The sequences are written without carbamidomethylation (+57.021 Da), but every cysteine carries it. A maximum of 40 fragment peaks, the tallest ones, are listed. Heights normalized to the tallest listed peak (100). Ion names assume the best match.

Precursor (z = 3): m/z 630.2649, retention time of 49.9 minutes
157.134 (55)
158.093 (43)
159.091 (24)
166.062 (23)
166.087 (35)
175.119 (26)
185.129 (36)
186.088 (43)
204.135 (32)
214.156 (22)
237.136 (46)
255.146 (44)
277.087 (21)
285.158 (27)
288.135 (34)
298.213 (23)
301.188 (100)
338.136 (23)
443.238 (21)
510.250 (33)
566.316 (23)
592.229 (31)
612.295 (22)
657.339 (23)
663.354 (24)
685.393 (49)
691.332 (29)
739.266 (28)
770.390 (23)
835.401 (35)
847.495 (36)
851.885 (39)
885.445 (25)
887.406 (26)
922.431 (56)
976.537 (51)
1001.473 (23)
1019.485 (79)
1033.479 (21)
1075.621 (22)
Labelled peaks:
y10+	1019.485
y9+	922.431
y8+	835.401
y10++	510.250
b5+	592.229
b6+	739.266
y6+	663.354
y10-H2O+	1001.473
Putative IDs:
#1 VM(+15.99)ESEM(+15.99)MPSGDGQTMVK (confidence 0.80)
#2 VM(+15.99)ESEMM(+15.99)PSGDGQTMVK (confidence 0.05)
Precursor neutral mass: 1887.773 Da

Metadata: Sample origin: Bombyx mori. Experimental condition: material: whole animal; time: pupa, day 3 post-pupation; stage: pupa. Protease: trypsin. Instrument: Orbitrap Exploris 480; fragmentation: HCD.